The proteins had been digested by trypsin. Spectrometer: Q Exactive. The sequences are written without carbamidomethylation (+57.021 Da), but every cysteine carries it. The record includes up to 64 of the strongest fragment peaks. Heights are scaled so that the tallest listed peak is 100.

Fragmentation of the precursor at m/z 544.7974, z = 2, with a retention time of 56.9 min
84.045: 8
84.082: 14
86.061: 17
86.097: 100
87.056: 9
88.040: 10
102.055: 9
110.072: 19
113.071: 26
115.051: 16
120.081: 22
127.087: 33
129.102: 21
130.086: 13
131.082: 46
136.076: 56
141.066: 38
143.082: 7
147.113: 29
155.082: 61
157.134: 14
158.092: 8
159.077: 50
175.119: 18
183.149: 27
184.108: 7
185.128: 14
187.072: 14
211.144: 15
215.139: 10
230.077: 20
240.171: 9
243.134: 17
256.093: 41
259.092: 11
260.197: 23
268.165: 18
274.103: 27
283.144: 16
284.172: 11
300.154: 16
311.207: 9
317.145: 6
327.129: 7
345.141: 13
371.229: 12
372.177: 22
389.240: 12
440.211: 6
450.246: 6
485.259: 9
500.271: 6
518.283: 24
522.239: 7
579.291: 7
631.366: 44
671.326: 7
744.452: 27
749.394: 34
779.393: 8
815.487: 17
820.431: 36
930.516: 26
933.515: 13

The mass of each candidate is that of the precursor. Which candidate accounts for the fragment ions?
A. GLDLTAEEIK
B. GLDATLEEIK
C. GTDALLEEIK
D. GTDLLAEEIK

C; GTDALLEEIK.

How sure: secure
Identified fragments: Imm-E-H2O = 84.045, Imm-K-NH3 = 84.082, Imm-L/I = 86.097, Imm-D = 88.040, Imm-E = 102.055, y1-H2O = 129.102, y1-NH3 = 130.086, a2 = 131.082, b2-H2O = 141.066, y1 = 147.113, AL-CO internal = 157.134, b2 = 159.077, AL internal = 185.128, DA internal = 187.072, LE-CO internal = 215.139, LE internal = 243.134, b3-H2O = 256.093, EE internal = 259.092, y2 = 260.197, b3 = 274.103, DAL internal = 300.154, a4 = 317.145, b4-H2O = 327.129, b4 = 345.141, y3-H2O = 371.229, LEE internal = 372.177, y3 = 389.240, b5-H2O = 440.211, LLEE internal = 485.259, y4-H2O = 500.271, y4 = 518.283, y5 = 631.366, y6 = 744.452, y7 = 815.487, y8 = 930.516